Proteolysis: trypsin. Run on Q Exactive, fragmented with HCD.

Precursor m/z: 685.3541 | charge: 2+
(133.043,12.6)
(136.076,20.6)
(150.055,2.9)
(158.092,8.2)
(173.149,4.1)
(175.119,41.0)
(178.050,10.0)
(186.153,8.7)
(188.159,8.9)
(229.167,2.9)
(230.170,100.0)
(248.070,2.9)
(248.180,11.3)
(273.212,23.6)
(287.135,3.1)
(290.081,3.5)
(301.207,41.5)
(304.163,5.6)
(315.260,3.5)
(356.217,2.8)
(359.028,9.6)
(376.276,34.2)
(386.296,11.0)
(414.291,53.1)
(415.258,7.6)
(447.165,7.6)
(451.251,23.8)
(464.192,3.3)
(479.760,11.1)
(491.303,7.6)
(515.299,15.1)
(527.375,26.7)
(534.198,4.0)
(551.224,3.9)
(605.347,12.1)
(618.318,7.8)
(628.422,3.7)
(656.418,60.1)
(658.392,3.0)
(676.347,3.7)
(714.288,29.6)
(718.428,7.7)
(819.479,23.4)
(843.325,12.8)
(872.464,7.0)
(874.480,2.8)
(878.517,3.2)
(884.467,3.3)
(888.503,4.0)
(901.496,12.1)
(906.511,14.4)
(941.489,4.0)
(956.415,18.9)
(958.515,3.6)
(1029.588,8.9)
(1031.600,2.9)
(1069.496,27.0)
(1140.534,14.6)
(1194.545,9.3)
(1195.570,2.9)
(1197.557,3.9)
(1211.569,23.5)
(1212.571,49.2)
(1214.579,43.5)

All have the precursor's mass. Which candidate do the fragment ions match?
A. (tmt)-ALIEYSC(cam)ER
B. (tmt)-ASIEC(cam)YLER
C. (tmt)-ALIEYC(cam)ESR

Option A, (tmt)-ALIEYSC(cam)ER. Matched ions (b and y): 14 for A, 5 for B and 12 for C.

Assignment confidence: 99%
Peak assignments:
230.170  cleaved tag
656.418  b4
414.291  b2
301.207  b1
175.119  y1
714.288  y5
1069.496  y8
527.375  b3
273.212  a1
819.479  b5
136.076  imm(Y)
956.415  y7
906.511  b6
843.325  y6
133.043  imm(C(cam))
386.296  a2
158.092  y1-NH3
447.165  y3-NH3
304.163  y2
888.503  b6-H2O
534.198  y4-NH3
551.224  y4
676.347  precursor-H2O^2+
628.422  a4
290.081  int C(cam)E
464.192  y3
878.517  a6
287.135  y2-NH3
248.070  int SC(cam)
356.217  int LIE